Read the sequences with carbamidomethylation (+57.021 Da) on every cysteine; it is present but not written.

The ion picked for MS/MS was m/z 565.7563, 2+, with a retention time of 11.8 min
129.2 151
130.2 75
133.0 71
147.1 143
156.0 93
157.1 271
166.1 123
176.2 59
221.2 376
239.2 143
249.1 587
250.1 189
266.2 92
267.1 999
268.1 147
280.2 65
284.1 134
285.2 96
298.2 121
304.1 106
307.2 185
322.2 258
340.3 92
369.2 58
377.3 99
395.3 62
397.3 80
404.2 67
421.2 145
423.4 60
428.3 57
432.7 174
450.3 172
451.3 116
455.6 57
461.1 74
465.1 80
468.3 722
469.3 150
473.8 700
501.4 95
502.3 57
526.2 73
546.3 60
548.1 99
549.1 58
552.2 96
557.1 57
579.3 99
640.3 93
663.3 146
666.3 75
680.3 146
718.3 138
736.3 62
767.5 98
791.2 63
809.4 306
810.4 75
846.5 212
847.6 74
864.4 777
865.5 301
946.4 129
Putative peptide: AIHEQMNCK
ID confidence: confident, 99%
Could also be: n/a
Modified residues: only the fixed ones; Formula: C45H75N15O15S2; Bonds covered: 7 of 8; Protein: RanBP-type and C3HC4-type zinc finger-containing protein 1 (RBCK1, Q9BYM8); Species: Homo sapiens; Stretches of unproven order: A1-I2
Peaks accounted for:
m/z 129.2: y1-H2O
m/z 147.1: y1
m/z 157.1: a2
m/z 304.1: b3-H2O
m/z 307.2: y2
m/z 322.2: b3
m/z 404.2: y3-NH3
m/z 421.2: y3
m/z 473.8: y7 2+
m/z 552.2: y4
m/z 579.3: b5
m/z 663.3: y5-NH3
m/z 680.3: y5
m/z 791.2: y6-H2O
m/z 809.4: y6
m/z 810.4: y6 iso1
m/z 946.4: y7

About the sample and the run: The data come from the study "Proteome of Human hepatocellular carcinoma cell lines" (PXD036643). The sample originates from Homo sapiens. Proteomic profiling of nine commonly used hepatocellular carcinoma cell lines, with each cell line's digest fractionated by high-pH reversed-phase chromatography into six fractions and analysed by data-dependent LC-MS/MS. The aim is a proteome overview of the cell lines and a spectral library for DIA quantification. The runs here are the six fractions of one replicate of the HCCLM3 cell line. The sample: run type: fraction series; strain: HCCLM3; material: cultured cells; health: hepatocellular carcinoma; medium: DMEM with 10% fetal bovine serum; extract: whole-cell lysate tryptic peptides, high-pH reversed-phase fractionated; fraction: 2. The digestion used trypsin. Instrument: Q Exactive HF, HCD. MS2 resolution: low (0.5 m/z tolerance).